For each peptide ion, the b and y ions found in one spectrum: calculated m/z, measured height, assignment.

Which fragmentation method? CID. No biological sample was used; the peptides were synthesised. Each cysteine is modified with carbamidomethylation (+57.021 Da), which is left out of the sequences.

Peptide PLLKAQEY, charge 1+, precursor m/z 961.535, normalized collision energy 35
311.12/2 y2
324.23/10 b3
439.18/2 y3
452.32/23 b4
510.22/2 y4
523.36/24 b5
638.31/24 y5
651.42/34 b6
751.40/25 y6
780.46/100 b7
864.48/2 y7

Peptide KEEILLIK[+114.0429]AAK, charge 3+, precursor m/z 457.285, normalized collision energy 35
147.11/10 y1
218.15/19 y2
258.14/2 b2
266.17/8 y4^2
289.19/39 y3
307.18/4 b5^2
322.71/35 y5^2
363.72/10 b6^2
379.25/40 y6^2
387.19/4 b3
420.27/9 b7^2
435.79/5 y7^2
492.33/2 y8^2
500.27/29 b4
531.32/100 y4
541.33/14 b8^2
556.86/1 y9^2
576.85/7 b9^2
612.37/17 b10^2
613.36/91 b5
621.38/14 y10^2
644.41/65 y5
726.44/70 b6
757.49/19 y6
839.52/42 b7

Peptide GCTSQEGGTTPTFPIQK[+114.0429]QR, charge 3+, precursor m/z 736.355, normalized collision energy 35
218.06/5 b2
303.18/7 y2
319.11/7 b3
337.19/3 y4^2
406.14/3 b4
442.26/72 y6^2
515.79/46 y7^2
534.20/11 b5
545.32/19 y3
566.32/3 y8^2
614.84/100 y9^2
663.24/30 b6
665.37/58 y10^2
673.37/32 y4
715.89/17 y11^2
720.26/5 b7
744.40/9 y12^2
772.91/94 y13^2
777.28/3 b8
786.46/9 y5
837.43/64 y14^2
878.33/6 b9
883.51/97 y6
901.46/54 y15^2
944.98/58 y16^2
952.94/3 b17^2
979.38/12 b10
995.50/78 y17^2
1016.97/3 b18^2
1030.58/10 y7
1131.63/2 y8
1177.48/6 b12
1228.68/13 y9
1324.55/11 b13
1329.73/1 y10

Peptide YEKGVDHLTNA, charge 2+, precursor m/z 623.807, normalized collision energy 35
204.10/6 y2
293.11/17 b2
305.15/10 y3
415.20/3 b7^2
418.23/5 y4
421.21/5 b3
471.74/9 b8^2
478.23/57 b4
522.26/21 b9^2
542.28/11 y10^2
555.29/20 y5
577.30/22 b5
579.28/100 b10^2
670.32/25 y6
692.33/23 b6
769.38/4 y7
826.41/44 y8
829.38/19 b7
942.47/40 b8
954.50/27 y9
1043.52/24 b9
1083.54/1 y10

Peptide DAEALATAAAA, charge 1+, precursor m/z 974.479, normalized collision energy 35
571.27/3 b6
672.32/3 b7
743.36/13 b8
814.39/50 b9
885.43/100 b10

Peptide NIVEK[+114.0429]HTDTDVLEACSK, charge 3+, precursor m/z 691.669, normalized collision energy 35
228.13/8 b2
327.20/6 b3
354.17/1 y6^2
394.18/2 y3
403.71/1 y7^2
418.22/1 b6^2
456.25/1 b4
465.21/11 y4
511.74/2 y9^2
526.26/7 b8^2
576.79/8 b9^2
594.26/19 y5
619.78/4 y11^2
634.30/13 b10^2
683.83/10 b11^2
707.34/25 y6
740.38/12 b12^2
804.90/7 b13^2
806.41/10 y7
809.38/14 y13^2
835.44/3 b6
840.42/3 b14^2
873.90/20 y14^2
920.43/3 b15^2
921.43/7 y8
923.44/100 y15^2
936.49/3 b7
963.95/3 b16^2
979.98/2 y16^2
1022.48/7 y9
1051.52/2 b8
1137.51/1 y10
1238.56/1 y11